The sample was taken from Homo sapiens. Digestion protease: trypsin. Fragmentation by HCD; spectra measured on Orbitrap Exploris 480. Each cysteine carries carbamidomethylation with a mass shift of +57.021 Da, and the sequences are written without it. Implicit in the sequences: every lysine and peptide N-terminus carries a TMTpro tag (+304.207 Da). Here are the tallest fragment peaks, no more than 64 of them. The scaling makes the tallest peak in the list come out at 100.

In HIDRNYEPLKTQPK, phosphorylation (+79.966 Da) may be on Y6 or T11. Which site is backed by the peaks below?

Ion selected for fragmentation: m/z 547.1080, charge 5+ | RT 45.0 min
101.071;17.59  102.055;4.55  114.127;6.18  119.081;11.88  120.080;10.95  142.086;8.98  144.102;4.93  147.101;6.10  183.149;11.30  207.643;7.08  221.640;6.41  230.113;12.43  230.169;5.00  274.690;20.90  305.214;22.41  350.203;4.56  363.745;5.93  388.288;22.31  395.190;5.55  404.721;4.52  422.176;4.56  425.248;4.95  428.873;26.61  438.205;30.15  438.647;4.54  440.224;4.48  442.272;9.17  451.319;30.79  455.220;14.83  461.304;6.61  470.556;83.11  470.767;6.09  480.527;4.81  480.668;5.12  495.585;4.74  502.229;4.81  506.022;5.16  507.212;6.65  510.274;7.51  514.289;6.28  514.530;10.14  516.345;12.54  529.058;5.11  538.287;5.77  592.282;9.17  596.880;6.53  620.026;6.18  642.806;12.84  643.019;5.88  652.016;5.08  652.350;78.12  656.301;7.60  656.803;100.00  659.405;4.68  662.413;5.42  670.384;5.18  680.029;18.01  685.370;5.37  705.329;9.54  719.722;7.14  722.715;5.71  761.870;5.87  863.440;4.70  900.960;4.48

Agreement with b8^3 at 470.556, b10^3 at 652.350 and b7^2 at 656.803 is found for Y6 but not for T11. The site of modification is Y6; the peptide is HIDRNY(ph)EPLKTQPK.

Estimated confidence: 0.99
Peak labels:
101.071 Q immonium
102.055 E immonium
221.640 b1^2
230.113 internal-TQ
274.690 y2^2
305.214 whole tag
395.190 b6^3
438.205 b7^3
442.272 b1
451.319 y1
470.556 b8^3
470.767 b5^2
592.282 b6^2
596.880 y5-17^2
652.350 b10^3
656.803 b7^2
659.405 y3-17
662.413 internal-KTQ
670.384 b3
705.329 b8^2
761.870 b9^2